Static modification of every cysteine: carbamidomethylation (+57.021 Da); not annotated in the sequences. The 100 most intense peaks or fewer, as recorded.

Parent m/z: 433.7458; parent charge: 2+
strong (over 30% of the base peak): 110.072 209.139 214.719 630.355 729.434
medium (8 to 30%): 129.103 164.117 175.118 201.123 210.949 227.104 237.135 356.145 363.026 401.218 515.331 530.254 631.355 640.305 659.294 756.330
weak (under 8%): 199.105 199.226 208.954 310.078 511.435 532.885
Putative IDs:
* HVDALGVR: 99%
Mods: none | Formula: C37H63N13O11 | Monoisotopic mass: 865.4770 Da | Share of listed intensity explained: 60% | Bond coverage: 4 of 7 | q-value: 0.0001 | Order taken from the database: A4-V7
Peak assignments: y1 at 175.118 | y5 at 515.331 | y6 at 630.355 | y7 at 729.434 | b2 at 237.135 | a2 at 209.139 | immonium H at 110.072 | y6 M+1 at 631.355

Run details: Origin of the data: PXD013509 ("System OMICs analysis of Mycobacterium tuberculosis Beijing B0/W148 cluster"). The sample was sourced from Mycobacterium tuberculosis. The sample: material: cells; medium: Middlebrook 7H9 with OADC; extract: whole-cell lysate, in-gel trypsin digest. Digestion enzyme: trypsin. Tandem mass spectra were obtained on Q Exactive.